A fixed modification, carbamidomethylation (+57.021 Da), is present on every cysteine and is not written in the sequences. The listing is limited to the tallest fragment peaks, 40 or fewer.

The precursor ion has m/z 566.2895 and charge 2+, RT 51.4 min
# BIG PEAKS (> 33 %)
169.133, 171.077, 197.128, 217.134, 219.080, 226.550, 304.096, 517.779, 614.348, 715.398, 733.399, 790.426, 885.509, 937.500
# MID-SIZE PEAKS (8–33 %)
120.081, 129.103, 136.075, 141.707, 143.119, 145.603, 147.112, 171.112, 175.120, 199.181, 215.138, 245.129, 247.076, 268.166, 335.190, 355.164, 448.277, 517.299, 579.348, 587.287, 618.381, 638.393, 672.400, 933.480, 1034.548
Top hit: DMGLTPEQLK
Reliability: 99%
PTMs: none; Chemical formula: C48H82N12O17S; Monoisotopic mass: 1130.5642 Da; Intensity explained: 29%; Backbone bonds with an ion: 6 of 9; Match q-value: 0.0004; From protein: fumarate reductase (NADH) (FOMPIDRAFT_1025451, S8FCR1); Measured neutral mass: 1130.564 Da; Residues the ladder does not order: D1-M2, E7-L9
Explained peaks:
129.103 → y1-H2O
147.112 → y1
219.080 → a2
247.076 → b2
304.096 → b3
355.164 → internal-PEQ
517.299 → y4
614.348 → y5
715.398 → y6
885.509 → y8

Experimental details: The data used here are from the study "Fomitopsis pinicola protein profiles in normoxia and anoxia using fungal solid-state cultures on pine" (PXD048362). Derived from Fomitopsis pinicola. The proteins were cleaved with trypsin. Instrument of acquisition: Orbitrap Exploris 480.